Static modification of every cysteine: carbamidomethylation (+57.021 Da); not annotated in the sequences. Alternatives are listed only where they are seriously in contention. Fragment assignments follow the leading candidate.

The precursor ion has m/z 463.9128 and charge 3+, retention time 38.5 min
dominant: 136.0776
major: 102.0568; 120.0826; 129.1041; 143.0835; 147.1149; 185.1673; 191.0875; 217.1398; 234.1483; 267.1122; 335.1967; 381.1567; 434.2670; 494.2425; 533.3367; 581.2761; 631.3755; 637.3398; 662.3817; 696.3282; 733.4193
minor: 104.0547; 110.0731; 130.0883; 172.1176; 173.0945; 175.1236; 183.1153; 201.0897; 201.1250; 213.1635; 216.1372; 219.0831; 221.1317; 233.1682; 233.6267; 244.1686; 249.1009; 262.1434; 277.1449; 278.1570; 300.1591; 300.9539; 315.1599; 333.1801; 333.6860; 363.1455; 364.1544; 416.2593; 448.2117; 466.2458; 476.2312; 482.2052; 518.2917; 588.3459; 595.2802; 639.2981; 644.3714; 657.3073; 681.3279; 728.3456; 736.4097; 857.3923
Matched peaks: 102.0568 (a1) | 110.0731 (imm. H) | 129.1041 (y1-18) | 130.0883 (y1-17) | 136.0776 (imm. Y) | 147.1149 (y1) | 173.0945 (AE-28 internal) | 183.1153 (VT-18 internal) | 201.0897 (AE internal) | 201.1250 (VT internal) | 216.1372 (y2-18) | 234.1483 (y2) | 249.1009 (b2-18) | 267.1122 (b2) | 300.1591 (AEV internal) | 335.1967 (y3) | 363.1455 (b3-18) | 364.1544 (YAE internal) | 381.1567 (b3) | 416.2593 (y4-18) | 434.2670 (y4) | 466.2458 (a4) | 476.2312 (b4-18) | 494.2425 (b4) | 533.3367 (y5) | 639.2981 (b5-18) | 644.3714 (y6-18) | 657.3073 (b5) | 662.3817 (y6) | 728.3456 (b6) | 733.4193 (y7) | 857.3923 (b7)
Best match: EHNIYAEVVTSK (99%)
Mods: none; Precursor error: +16.5 ppm; Cleavages seen: 10 of 11; Protein match: Cof-type HAD-IIB family hydrolase (RAK27_02875, A0AAW9JQ36); Position in protein: 97-108; Residues whose order the peaks leave open: E1-H2
Further peaks fit a co-eluting peptide: SQHEVLTFDADK (3+), giving 262.1434 (y2) | 333.1801 (y3) | 448.2117 (y4) | 482.2052 (b4) | 581.2761 (b5) | 595.2802 (y5) | 696.3282 (y6)

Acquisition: Sample details: material: bacterial cells; medium: meat simulation medium; time: exponential growth phase. The digesting enzyme was trypsin. Run on Q Exactive HF-X, fragmented with HCD.